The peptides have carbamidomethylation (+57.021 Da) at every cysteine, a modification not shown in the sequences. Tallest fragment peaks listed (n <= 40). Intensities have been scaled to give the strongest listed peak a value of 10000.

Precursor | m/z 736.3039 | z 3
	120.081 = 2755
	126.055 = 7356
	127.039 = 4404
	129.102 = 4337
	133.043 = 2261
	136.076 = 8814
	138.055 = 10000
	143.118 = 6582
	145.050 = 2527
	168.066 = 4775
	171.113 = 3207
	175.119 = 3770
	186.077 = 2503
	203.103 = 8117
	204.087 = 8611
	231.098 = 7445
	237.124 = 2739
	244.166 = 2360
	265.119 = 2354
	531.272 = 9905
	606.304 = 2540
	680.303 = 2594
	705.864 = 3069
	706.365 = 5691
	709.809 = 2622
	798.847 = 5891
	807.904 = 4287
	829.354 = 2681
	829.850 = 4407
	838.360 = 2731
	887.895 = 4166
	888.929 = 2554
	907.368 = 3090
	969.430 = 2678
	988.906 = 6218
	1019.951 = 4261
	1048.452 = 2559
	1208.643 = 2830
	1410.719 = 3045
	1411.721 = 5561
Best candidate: TEYGCPENAHWTDDPCVR
Reliability: 90%
Alternatives: none
Molecular formula: C92H131N27O33S2
Calculated mass: 2205.8844 Da
Precursor mass error: +2.5 ppm
Intensity explained: 33%
Bond coverage: 6 of 17
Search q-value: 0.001
Organism: Bombyx mori
Specificity: one end was not made by the enzyme
Order not fixed by the main ion series: T1-E2, G4-C5, P6-H10, W11-D14, P15-V17
Peak identities: 133.04 (imm C(cam)); 136.08 (imm Y); 175.12 (y1); 203.10 (a2); 231.10 (b2); 531.27 (y4); 798.85 (y13^2); 907.37 (y15^2); 988.91 (y16^2); 1048.45 (y8)

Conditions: Organism: Bombyx mori. The study characterises the N-glycome and N-glycoproteome of the silkworm Bombyx mori larvae and pupae, including virus-susceptible and virus-resistant strains, and finds glucuronylated and phosphorylcholine-modified glycans. The deposited run is a HILIC-enriched tryptic glycopeptide sample used to identify which proteins carry these glycans. Sample details: extract: HILIC glycopeptide enrichment, trypsin in-solution digest. Proteolysis: trypsin. The mass spectrometer used was Q Exactive HF, with HCD as the fragmentation method.